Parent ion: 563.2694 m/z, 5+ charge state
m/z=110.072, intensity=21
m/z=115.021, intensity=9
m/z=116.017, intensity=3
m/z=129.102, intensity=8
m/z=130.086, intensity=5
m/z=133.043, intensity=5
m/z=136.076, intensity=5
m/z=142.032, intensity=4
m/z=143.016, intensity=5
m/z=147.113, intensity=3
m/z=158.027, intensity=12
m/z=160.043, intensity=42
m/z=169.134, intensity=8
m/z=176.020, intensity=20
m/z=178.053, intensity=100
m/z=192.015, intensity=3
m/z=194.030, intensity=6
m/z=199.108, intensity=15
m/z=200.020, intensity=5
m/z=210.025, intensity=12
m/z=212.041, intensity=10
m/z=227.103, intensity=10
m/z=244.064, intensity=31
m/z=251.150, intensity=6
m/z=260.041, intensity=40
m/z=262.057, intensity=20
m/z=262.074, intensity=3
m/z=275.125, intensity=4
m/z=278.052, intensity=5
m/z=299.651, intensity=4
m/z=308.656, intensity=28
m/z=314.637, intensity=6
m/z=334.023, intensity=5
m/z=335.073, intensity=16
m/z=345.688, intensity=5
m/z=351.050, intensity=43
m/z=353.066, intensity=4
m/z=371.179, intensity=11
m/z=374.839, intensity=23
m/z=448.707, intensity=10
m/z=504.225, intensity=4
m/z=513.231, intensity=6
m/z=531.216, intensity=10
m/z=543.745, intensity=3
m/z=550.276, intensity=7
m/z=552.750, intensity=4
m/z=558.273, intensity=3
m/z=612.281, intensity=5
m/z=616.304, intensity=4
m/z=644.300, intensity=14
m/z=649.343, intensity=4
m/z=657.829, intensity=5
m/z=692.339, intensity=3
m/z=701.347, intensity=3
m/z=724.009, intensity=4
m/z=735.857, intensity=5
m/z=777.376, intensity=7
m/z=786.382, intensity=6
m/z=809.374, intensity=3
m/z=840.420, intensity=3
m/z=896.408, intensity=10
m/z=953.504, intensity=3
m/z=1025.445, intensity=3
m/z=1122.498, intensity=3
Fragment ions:
110.072 Imm-H
129.102 y1-H2O
130.086 y1-NH3
133.043 Imm-C(cam)
147.113 y1
371.179 b7++
374.839 y9+++
448.707 y7++
504.225 y8-H2O++
513.231 y8++
531.216 b5
550.276 y4
552.750 y9-H2O++
612.281 y10++
616.304 a6
644.300 b6
649.343 y5
657.829 b12++
692.339 b13-H2O++
701.347 b13++
735.857 b14-H2O++
786.382 b15-H2O++
809.374 y6
840.420 b8
896.408 y7
953.504 b9
1025.445 y8
1122.498 y9
What it could be:
  GSDRDLPVLHHSSSTTPESC(cam)VSRC(cam)K (prob. 99%)
Elemental formula: C113H186N38O42S2; Calculated monoisotopic mass: 2811.3028 Da; Precursor error: +2.8 ppm; Share of listed intensity explained: 28%; Measured neutral mass: 2811.311 Da

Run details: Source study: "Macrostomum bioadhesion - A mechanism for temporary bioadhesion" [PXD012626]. Source species: Macrostomum lignano. Conditions of this sample: strain: DV1; material: adhesive footprints. Digestion was done with trypsin. Tandem mass spectra were obtained on Q Exactive by means of HCD fragmentation.